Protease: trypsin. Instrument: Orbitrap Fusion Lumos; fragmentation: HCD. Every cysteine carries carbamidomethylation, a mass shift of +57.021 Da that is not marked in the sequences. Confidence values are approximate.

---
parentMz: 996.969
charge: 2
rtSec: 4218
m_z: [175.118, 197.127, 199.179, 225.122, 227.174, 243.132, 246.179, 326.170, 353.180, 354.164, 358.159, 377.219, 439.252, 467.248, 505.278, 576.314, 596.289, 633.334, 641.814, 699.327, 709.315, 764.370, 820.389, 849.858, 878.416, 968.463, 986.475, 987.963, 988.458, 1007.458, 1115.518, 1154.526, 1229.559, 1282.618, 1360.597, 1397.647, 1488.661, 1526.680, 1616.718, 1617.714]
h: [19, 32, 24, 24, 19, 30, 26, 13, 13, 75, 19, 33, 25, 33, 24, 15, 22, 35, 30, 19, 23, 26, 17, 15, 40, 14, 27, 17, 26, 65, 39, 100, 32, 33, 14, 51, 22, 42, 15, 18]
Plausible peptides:
1) (-18.01)-EIELEDKFENMGAQMVK | 70%
2) none of these | 30%
Fragment assignments: 197.13 a2, 225.12 b2, 243.13 int(IE), 246.18 y2, 326.17 a3, 354.16 b3, 358.16 int(LED), 377.22 y3, 439.25 a4, 467.25 b4, 505.28 y4, 576.31 y5, 596.29 b5, 633.33 y6, 641.81 y11^2+, 699.33 y12^2+, 709.32 b12^2+, 764.37 y7, 820.39 y14^2+, 878.42 y8, 968.46 b8-18, 986.48 b8, 987.96 p-18^2+, 988.46 p-17^2+, 1007.46 y9, 1115.52 b9, 1154.53 y10, 1229.56 b10, 1282.62 y11, 1360.60 b11, 1397.65 y12, 1488.66 b13, 1526.68 y13, 1616.72 b14, 1617.71 b14 isotope